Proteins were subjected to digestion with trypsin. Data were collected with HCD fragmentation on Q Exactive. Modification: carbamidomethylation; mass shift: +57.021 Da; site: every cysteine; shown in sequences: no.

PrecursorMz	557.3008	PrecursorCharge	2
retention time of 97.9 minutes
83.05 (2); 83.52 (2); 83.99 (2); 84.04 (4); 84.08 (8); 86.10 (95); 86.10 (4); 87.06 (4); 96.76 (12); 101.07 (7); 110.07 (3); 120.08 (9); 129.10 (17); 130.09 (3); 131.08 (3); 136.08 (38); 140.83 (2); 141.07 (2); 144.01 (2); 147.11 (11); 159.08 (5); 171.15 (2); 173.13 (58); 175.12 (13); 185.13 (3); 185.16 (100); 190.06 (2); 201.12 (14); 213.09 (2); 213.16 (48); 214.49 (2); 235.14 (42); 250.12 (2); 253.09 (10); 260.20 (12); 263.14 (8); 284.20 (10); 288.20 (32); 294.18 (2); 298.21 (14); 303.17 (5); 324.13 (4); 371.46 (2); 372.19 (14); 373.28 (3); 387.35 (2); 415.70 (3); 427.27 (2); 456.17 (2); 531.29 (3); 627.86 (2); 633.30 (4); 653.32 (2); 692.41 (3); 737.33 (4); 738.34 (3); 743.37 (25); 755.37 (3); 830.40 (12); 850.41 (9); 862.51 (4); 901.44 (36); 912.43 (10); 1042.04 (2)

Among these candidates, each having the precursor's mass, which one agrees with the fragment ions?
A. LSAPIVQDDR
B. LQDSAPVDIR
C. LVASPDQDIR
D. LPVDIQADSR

Answer: C
Matched b and y ion counts: 2 for A, 2 for B, 10 for C and 1 for D.

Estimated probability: 98%
Fragment ions: imm Q-NH3 (84.04) | imm L/I (86.10) | imm Q (101.07) | internal AS-CO (131.08) | internal AS-H2O (141.07) | internal AS (159.08) | y1 (175.12) | a2 (185.16) | internal PD (213.09) | b2 (213.16) | b3 (284.20) | y2 (288.20) | y6²⁺ (372.19) | y7²⁺ (415.70) | internal PDQD (456.17) | y4 (531.29) | y6 (743.37) | y7 (830.40) | y8 (901.44)